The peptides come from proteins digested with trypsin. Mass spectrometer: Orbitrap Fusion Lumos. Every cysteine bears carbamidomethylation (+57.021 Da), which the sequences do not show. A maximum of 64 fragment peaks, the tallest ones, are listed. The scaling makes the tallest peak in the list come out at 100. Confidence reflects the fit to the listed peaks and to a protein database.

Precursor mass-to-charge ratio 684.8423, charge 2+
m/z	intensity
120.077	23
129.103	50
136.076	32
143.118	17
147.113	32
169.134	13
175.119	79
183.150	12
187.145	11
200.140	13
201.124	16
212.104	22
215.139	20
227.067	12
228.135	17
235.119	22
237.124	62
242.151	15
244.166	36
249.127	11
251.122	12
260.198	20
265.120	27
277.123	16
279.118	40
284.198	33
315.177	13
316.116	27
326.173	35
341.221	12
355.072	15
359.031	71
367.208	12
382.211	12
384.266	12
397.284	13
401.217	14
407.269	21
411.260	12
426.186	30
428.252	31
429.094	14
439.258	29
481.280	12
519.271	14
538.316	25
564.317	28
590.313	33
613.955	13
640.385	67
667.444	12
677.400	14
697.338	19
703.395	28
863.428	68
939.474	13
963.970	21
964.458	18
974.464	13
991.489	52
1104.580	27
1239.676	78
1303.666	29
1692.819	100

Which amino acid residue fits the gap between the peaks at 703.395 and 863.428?
Gap 160.033: cysteine (C) with carbamidomethylation, residue mass 160.031.

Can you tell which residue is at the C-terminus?
Arginine, written R.

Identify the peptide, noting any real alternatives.
TYIQCIAAICR
Certainty: very high
Also possible: none close

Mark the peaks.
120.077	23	unassigned
129.103	50	unassigned
136.076	32	immonium Y
143.118	17	unassigned
147.113	32	unassigned
169.134	13	unassigned
175.119	79	y1
183.150	12	unassigned
187.145	11	unassigned
200.140	13	unassigned
201.124	16	unassigned
212.104	22	unassigned
215.139	20	unassigned
227.067	12	unassigned
228.135	17	unassigned
235.119	22	unassigned
237.124	62	a2
242.151	15	unassigned
244.166	36	unassigned
249.127	11	unassigned
251.122	12	unassigned
260.198	20	unassigned
265.120	27	b2
277.123	16	unassigned
279.118	40	unassigned
284.198	33	unassigned
315.177	13	unassigned
316.116	27	unassigned
326.173	35	unassigned
341.221	12	unassigned
355.072	15	unassigned
359.031	71	unassigned
367.208	12	unassigned
382.211	12	unassigned
384.266	12	unassigned
397.284	13	unassigned
401.217	14	unassigned
407.269	21	unassigned
411.260	12	unassigned
426.186	30	unassigned
428.252	31	unassigned
429.094	14	unassigned
439.258	29	unassigned
481.280	12	unassigned
519.271	14	y4
538.316	25	unassigned
564.317	28	unassigned
590.313	33	y5
613.955	13	unassigned
640.385	67	unassigned
667.444	12	unassigned
677.400	14	unassigned
697.338	19	unassigned
703.395	28	y6
863.428	68	y7
939.474	13	unassigned
963.970	21	unassigned
964.458	18	unassigned
974.464	13	y8-NH3
991.489	52	y8
1104.580	27	y9
1239.676	78	unassigned
1303.666	29	unassigned
1692.819	100	unassigned

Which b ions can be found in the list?
b2.

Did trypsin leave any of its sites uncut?
There are none.

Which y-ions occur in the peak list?
y1, y4, y5, y6, y7, y8 and y9.